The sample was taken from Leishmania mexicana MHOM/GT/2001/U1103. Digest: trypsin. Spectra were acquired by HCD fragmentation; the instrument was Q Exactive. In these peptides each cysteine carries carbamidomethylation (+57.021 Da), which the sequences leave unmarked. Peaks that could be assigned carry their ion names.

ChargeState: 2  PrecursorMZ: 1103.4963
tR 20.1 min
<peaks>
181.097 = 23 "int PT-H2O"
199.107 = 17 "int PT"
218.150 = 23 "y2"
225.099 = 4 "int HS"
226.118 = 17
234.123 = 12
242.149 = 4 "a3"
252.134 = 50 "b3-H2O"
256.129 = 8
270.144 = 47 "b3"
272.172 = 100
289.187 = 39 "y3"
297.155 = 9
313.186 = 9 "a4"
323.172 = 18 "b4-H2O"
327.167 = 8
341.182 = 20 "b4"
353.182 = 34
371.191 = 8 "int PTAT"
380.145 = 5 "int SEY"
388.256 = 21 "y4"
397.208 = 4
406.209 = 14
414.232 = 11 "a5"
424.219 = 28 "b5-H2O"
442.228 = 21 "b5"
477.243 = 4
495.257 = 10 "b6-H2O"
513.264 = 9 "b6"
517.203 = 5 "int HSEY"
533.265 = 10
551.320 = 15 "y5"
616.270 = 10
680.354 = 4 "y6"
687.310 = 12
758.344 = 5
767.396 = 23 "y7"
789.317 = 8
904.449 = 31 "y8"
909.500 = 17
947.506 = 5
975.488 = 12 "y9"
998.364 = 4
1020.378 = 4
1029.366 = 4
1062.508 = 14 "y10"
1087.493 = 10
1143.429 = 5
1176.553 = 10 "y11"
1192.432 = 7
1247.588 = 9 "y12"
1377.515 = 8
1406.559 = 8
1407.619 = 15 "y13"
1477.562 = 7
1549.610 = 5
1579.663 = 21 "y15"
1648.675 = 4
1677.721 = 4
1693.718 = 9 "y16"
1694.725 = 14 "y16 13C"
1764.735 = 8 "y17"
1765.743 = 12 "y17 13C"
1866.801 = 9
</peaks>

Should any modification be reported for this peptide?
No modifications to list.

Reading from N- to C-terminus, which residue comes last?
Residue: lysine (K).

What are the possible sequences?
APTATANGDCANSAHSEYVAAK (confident)